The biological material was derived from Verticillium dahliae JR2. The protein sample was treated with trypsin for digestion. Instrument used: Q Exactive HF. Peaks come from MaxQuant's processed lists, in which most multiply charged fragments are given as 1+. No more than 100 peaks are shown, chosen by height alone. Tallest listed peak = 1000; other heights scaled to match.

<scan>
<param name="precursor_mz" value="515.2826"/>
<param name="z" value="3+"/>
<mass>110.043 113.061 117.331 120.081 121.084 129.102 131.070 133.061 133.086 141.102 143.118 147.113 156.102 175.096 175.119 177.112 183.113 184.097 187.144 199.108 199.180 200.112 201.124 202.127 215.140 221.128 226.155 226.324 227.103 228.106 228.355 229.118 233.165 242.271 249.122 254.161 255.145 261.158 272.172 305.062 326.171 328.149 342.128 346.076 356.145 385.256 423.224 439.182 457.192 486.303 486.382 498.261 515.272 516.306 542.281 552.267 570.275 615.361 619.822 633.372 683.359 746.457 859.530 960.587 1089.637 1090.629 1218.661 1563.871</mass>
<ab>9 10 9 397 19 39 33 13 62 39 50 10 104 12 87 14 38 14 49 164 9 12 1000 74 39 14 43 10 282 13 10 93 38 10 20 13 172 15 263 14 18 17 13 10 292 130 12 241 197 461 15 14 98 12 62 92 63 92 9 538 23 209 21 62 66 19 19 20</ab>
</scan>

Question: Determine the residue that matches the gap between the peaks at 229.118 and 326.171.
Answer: For a gap of 97.053, the match is proline (P), with residue mass 97.053.

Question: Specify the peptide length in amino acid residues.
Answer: Number of residues: 13.

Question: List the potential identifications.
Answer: DIPEETILFTIPR (confident)

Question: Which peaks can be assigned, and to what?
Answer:
* 120.08 = immonium F
* 121.08 = immonium F M+1
* 175.12 = y1
* 187.14 = TI-28 internal
* 199.11 = PE-28 internal
* 200.11 = PE-28 internal M+1
* 201.12 = a2
* 202.13 = a2 M+1
* 215.14 = TI internal
* 221.13 = FT-28 internal
* 227.10 = PE internal
* 228.11 = PE internal M+1
* 229.12 = b2
* 233.17 = LF-28 internal
* 249.12 = FT internal
* 254.16 = y2-18
* 255.15 = y2-17
* 261.16 = LF internal
* 272.17 = y2
* 326.17 = b3
* 356.15 = PEE internal
* 385.26 = y3
* 457.19 = PEET internal
* 486.30 = y4
* 570.28 = PEETI internal
* 615.36 = y5-18
* 633.37 = y5
* 683.36 = PEETIL internal
* 746.46 = y6
* 960.59 = y8
* 1089.64 = y9
* 1218.66 = y10

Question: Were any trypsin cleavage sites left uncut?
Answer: The peptide contains none.

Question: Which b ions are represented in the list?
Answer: b2 and b3.

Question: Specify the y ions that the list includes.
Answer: y1, y2, y3, y4, y5, y6, y8, y9 and y10.

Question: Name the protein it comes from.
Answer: SET domain-containing protein (VDGE_04986, A0A444RTG2), residues 46 to 58; the same sequence is also encoded elsewhere (other genes: 1).